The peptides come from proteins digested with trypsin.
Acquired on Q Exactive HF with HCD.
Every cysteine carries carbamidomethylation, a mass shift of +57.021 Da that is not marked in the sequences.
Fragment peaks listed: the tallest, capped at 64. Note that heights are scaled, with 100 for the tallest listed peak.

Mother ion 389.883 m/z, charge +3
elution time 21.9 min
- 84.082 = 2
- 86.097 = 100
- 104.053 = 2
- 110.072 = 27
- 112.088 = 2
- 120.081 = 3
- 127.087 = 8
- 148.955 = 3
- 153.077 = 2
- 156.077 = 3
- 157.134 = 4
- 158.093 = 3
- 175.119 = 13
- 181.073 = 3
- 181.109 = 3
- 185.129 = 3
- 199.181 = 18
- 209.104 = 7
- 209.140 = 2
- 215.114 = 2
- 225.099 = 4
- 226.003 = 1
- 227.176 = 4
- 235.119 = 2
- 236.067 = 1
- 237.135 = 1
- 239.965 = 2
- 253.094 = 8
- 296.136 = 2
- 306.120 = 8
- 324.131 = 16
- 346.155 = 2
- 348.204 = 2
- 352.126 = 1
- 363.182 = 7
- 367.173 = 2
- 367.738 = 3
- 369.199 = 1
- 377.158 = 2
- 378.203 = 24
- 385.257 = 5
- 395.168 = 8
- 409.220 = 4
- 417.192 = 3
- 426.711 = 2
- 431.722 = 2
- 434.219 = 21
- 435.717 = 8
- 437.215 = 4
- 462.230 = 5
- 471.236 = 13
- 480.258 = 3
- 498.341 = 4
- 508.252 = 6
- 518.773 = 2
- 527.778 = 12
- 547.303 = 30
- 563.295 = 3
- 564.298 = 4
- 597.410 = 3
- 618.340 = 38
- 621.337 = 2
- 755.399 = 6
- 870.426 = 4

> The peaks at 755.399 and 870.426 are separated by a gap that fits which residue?
A difference of 115.027 is observed; it matches aspartate (D), residue mass 115.027.

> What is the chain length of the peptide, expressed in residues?
11 residues long.

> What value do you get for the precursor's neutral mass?
1166.627 Da, obtained as 3 × (m/z − 1.00728).

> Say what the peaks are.
86.097,imm L/I
618.340,y6
547.303,y5
110.072,imm H
378.203,y7^2
434.219,y4
199.181,a2
324.131,internal ADH
175.119,y1
471.236,y9^2
527.778,y10^2
435.717,y8^2
395.168,internal ADHA
253.094,internal DH
209.104,internal HA
363.182,y3
755.399,y7
462.230,y9-18^2
157.134,internal LA-28
225.099,internal DH-28
870.426,y8
227.176,b2
437.215,internal LADH
158.093,y1-17
185.129,internal LA
417.192,y4-17
181.109,internal HA-28
346.155,y3-17
426.711,y8-18^2
621.337,b6
518.773,y10-18^2
104.053,imm M
112.088,imm R-17

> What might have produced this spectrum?
ILADHAIAGMR
ID confidence: 0.99

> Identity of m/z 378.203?
m/z 378.203 is due to y7^2, that is, the last 7 residues (HAIAGMR), charge 2+.

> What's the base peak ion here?
Identity of m/z 86.097: imm L/I - the immonium ion of leucine or isoleucine.

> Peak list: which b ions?
b2 and b6.

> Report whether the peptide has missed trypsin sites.
No.